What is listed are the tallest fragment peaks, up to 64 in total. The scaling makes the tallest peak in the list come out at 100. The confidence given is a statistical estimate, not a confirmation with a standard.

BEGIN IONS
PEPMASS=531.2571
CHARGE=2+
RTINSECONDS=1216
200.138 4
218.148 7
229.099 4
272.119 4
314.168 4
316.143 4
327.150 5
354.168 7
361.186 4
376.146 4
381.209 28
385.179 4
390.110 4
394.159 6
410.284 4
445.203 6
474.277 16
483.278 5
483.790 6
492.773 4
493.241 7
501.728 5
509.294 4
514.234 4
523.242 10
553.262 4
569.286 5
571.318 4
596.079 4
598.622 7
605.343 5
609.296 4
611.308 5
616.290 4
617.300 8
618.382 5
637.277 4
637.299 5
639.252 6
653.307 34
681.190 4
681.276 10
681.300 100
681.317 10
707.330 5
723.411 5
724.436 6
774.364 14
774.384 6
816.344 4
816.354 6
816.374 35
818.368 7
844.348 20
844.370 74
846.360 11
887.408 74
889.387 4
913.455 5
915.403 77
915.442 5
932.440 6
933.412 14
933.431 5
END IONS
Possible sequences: {"MRYTEYAK": "fairly high"}
Mods: none; Chemical formula: C47H72N12O14S; Precursor mass error: -1.4 ppm; Explained intensity: 56%; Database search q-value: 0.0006; Source protein: Ferritin-like diiron domain-containing protein (NEF87_002171, A0ABY6HTK6); Residues: 37-44; Order taken from the database: M1-R2, T4-E5
Matched peaks: 218.15 [y2], 381.21 [y3], 611.31 [y5], 774.36 [y6], 681.30 [b5], 844.37 [b6], 915.40 [b7], 200.14 [y2-H2O], 913.46 [y7-NH3], 653.31 [a5], 887.41 [a7], 376.15 [internal YTE-H2O], 394.16 [internal YTE]

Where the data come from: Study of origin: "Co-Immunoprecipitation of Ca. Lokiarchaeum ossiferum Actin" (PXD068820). The analysed material came from Candidatus Lokiarchaeum ossiferum. Experimental condition: material: formaldehyde-crosslinked cell lysate; treatment: IgG beads (control); extract: immunoprecipitation, on-bead digest. Digestion: trypsin. These spectra were measured on timsTOF HT.